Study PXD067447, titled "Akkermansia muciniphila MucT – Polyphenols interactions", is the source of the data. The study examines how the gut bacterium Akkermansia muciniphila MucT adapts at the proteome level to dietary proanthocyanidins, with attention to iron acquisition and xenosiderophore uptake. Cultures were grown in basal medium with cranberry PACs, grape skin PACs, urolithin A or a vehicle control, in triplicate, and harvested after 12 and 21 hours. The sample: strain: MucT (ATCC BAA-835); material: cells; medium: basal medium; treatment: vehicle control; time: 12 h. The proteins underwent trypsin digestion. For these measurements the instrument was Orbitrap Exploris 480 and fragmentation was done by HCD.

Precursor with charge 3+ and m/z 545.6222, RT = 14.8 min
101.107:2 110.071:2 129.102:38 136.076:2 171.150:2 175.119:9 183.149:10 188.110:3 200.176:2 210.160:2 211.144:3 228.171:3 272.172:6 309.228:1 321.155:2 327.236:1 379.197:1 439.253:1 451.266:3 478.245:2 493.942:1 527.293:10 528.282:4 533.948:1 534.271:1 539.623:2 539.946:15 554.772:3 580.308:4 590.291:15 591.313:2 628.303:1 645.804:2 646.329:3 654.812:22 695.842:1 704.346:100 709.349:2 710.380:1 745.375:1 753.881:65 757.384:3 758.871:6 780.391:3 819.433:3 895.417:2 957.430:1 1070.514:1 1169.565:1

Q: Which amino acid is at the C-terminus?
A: R, arginine.

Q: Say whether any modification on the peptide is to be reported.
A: No modifications to list.

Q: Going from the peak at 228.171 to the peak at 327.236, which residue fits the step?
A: Between the peaks lies a gap of 99.065, matching valine (V), for which the residue mass is 99.068.

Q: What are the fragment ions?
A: 175.119 = y1 +R | 451.266 = y3 +LY | 580.308 = y4 +E | 709.349 = y5 +E | 780.391 = y6 +A | 895.417 = y7 +D | 554.772 = y9^2 +GR | 590.291 = y10^2 +A | 654.812 = y11^2 +E | 704.346 = y12^2 +V | 753.881 = y13^2 +V | 228.171 = b2 +KV | 327.236 = b3 +V | 528.282 = b10^2 | 321.155 = y2-NH3 | 645.804 = y11-H2O^2 | 210.160 = b2-H2O | 211.144 = b2-NH3 | 309.228 = b3-H2O | 439.253 = b4-NH3 | 101.107 = a1 | 200.176 = a2 | 539.946 = precursor-NH3^3 | 136.076 = imm(Y)

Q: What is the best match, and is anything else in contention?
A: KVVEAGRDAEELYR - secure, 99%

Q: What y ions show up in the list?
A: y1, y3, y4, y5, y6, y7, y9, y10, y11, y12 and y13.

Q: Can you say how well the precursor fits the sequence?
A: Compared with the calculated m/z (545.6214), the error amounts to +1.5 ppm.

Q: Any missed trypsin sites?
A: Uncut after K1 and R7; total 2.